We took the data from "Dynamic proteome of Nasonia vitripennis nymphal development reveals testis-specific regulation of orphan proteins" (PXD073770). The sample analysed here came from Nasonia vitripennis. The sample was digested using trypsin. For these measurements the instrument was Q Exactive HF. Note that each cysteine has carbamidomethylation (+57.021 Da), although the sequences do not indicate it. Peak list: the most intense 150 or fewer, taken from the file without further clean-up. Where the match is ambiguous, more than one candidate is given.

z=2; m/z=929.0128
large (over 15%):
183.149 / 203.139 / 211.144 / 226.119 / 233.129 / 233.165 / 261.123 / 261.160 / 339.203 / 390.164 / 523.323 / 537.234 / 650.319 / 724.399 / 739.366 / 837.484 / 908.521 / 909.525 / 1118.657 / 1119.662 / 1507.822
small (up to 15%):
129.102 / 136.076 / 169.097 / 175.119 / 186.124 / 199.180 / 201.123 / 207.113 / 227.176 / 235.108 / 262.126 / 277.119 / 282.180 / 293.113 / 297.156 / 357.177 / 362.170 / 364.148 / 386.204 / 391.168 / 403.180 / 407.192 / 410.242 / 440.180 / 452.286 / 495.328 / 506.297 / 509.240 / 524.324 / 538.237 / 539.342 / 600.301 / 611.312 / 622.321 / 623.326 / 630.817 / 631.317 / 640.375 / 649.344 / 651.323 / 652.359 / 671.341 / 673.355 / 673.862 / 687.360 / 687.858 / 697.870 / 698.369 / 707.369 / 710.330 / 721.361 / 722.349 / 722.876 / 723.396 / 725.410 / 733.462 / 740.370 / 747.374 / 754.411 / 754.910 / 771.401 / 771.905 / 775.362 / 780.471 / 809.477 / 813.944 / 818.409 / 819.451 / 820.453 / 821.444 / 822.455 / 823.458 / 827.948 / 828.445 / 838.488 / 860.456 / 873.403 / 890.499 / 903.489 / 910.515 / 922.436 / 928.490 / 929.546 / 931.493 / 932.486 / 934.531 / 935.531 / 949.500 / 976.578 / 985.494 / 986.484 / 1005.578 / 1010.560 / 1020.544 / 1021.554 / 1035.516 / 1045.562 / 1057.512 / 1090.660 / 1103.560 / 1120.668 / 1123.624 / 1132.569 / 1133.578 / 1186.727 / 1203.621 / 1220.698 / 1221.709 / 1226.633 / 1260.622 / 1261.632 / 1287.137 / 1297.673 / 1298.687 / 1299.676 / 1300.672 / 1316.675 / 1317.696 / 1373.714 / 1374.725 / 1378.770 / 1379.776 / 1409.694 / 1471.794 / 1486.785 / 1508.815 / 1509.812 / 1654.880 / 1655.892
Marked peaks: 203.14 is y2 +IA; 739.37 is y6; 949.50 is y8 +PI; 1020.54 is y9 +A; 186.12 is b2 +GK; 386.20 is b4 +EA; 611.31 is b6 +PQ; 724.40 is b7 +L; 837.48 is b8 +L; 908.52 is b9 +A; 1005.58 is b10 +P; 1118.66 is b11 +I; 1378.77 is b13 +PY; 1507.82 is b14 +E; 754.41 is b14^2+; 1654.88 is b15 +F; 827.95 is b15^2+; 721.36 is y6-H2O; 931.49 is y8-H2O; 169.10 is b2-NH3; 297.16 is b3-H2O; 707.37 is b7-NH3; 820.45 is b8-NH3; 410.24 is b8-H2O^2+; 1090.66 is a11; 282.18 is int. LAP; 339.20 is int. PQL; 390.16 is int. PYE; 440.18 is int. YEF; 452.29 is int. PQLL; 523.32 is int. PQLLA; 537.23 is int. PYEF; 600.30 is int. PIPYE; 650.32 is int. PYEFI; 747.37 is int. PIPYEF; 136.08 is Y immonium; 391.17 is int. PYE iso1; 524.32 is int. PQLLA iso1; 538.24 is int. PYEF iso1; 651.32 is int. PYEFI iso1; 740.37 is y6 iso1; 754.91 is b14^2+ iso1; 828.45 is b15^2+ iso1; 838.49 is b8 iso1; 909.53 is b9 iso1; 1021.55 is y9 iso1; 1119.66 is b11 iso1; 1120.67 is b11 iso2; 1379.78 is b13 iso1; 1508.82 is b14 iso1; 1509.81 is b14 iso2; 1655.89 is b15 iso1
Top hit: GKEAPQLLAPIPYEFIA
Confidence: high
Share of listed intensity explained: 57%
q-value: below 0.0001
Protein: Large ribosomal subunit protein eL21 (100115144, A0A7M7LK22)
Residues: 143-159
Species: Nasonia vitripennis